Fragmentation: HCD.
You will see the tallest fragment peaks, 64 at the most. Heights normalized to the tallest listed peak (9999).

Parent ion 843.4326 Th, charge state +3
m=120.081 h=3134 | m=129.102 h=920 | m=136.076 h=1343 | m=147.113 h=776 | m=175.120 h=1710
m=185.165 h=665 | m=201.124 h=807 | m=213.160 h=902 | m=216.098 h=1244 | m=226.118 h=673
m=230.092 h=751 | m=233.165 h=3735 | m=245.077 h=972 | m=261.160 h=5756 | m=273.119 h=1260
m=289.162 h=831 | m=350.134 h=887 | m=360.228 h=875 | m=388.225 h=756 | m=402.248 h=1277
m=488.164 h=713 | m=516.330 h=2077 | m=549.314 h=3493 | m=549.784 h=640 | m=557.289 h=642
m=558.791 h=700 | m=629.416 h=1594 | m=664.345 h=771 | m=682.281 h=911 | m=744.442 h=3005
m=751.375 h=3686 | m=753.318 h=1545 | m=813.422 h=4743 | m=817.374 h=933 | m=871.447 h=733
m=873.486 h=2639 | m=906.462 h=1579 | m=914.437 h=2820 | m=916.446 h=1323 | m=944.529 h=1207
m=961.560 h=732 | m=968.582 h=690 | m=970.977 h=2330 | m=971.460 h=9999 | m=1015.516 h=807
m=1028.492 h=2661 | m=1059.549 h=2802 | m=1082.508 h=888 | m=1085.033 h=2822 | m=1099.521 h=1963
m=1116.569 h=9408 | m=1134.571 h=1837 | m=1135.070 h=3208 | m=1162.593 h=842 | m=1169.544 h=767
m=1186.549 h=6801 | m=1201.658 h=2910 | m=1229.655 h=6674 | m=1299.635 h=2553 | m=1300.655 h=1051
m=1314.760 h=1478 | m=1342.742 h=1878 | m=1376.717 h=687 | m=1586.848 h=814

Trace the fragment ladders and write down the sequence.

Precursor: m/z 843.4326; charge: 3+; neutral mass: 2527.276 Da.

y series, C-terminal residue first, counted from water plus a proton (19.018):
y1 175.120: +156.102 = R
y2 289.162: +114.042 = N
y3 402.248: +113.086 = L/I
y4 549.314: +147.066 = F
y5 664.345: +115.031 = D
y6 751.375: +87.030 = S
y7 914.437: +163.062 = Y
y8 971.460: +57.023 = G
y9 1099.521: +128.061 = Q
y10 1186.549: +87.028 = S
y11 1299.635: +113.086 = L/I
Step from the last y ion to MH+: 1228.65 = residues not identified by this step

Series: b; read from: N-terminus; start: a proton (1.007):
b 516.330: +515.323 = residues not identified by this step
b 629.416: +113.086 = L/I
b 744.442: +115.026 = D
b 873.486: +129.044 = E
b 944.529: +71.043 = A
b 1059.549: +115.020 = D
b 1116.569: +57.020 = G
b 1229.655: +113.086 = L/I
b 1342.742: +113.087 = L/I

The steps fix [515.323 Da]LDEADGLLSQGYSDFLNR, where a mass stands for residues that they leave open. L stands for leucine or isoleucine, which have the same mass.

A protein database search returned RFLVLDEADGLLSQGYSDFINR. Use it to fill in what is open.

The gap of 515.323 is RFLV, calculated 515.322.
Whole peptide: calculated 2527.271 Da, measured 2527.276.

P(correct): 0.99
Interpreted peaks:
mz,ion
120.081,imm F
136.076,imm Y
175.120,y1
185.165,int(LV-CO)
201.124,int(LS)
213.160,int(LV)
216.098,int(SQ)
233.165,int(FL-CO)
245.077,int(DE)
261.160,int(FL)
273.119,int(SQG)
289.162,y2
350.134,int(SDF)
360.228,int(FLV)
402.248,y3
516.330,b4
549.314,y4
549.784,b10-H2O²⁺
558.791,b10²⁺
629.416,b5
664.345,y5
744.442,b6
751.375,y6
873.486,b7
914.437,y7
944.529,b8
971.460,y8
1059.549,b9
1099.521,y9
1116.569,b10
1186.549,y10
1201.658,a11
1229.655,b11
1299.635,y11
1342.742,b12